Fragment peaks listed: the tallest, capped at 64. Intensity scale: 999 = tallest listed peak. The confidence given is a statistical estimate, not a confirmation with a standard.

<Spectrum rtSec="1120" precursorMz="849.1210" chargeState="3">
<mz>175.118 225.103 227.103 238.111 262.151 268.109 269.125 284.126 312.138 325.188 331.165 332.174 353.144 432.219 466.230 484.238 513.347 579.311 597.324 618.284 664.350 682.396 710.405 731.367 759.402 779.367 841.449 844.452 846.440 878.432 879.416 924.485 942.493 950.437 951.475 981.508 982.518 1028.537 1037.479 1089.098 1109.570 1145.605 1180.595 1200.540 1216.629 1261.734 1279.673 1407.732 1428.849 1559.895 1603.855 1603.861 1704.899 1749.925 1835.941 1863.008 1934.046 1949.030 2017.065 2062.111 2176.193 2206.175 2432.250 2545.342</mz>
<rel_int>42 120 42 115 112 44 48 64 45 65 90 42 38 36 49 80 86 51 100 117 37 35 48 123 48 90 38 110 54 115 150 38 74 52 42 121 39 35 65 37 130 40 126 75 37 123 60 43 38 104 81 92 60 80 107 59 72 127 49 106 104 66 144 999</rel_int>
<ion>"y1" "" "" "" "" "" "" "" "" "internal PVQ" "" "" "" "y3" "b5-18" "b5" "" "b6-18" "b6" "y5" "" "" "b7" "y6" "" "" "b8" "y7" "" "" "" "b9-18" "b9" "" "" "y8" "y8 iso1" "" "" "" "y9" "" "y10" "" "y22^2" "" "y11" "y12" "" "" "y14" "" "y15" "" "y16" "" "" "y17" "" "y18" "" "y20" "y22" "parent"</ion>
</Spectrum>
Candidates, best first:
* IPEGSIIMTPVQVAQHLLGEQER (secure)
Mods: none
Formula: C111H185N31O35S
Calculated mass: 2544.3370 Da
Mass error: +1.6 ppm
Cleavages seen: 17 of 22
From protein: NTF2 domain-containing protein (Tb10.70.5500, Q38C20)
Protein positions: 146-168
Taxon: Trypanosoma brucei

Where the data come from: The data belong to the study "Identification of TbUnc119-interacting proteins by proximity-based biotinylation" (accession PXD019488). The specimen is from Trypanosoma brucei. Streptavidin bead pull-down of biotinylated proteins; TCEP reduction, MMTS alkylation, overnight on-bead trypsin digestion, desalting; Eksigent nanoLC trap-elute chip LC on TripleTOF 5600 in information-dependent acquisition. Conditions of this sample: strain: procyclic form; material: cells; genotype: N-terminal BioID2 fusion of TbUnc119 (3HA-BioID2-TbUnc119), cumate-inducible; treatment: proximity biotinylation bait: TbUnc119; extract: streptavidin affinity-purified biotinylated proteins, on-bead trypsin digest. The proteins had been digested by trypsin. Note that the instrument was TripleTOF 5600.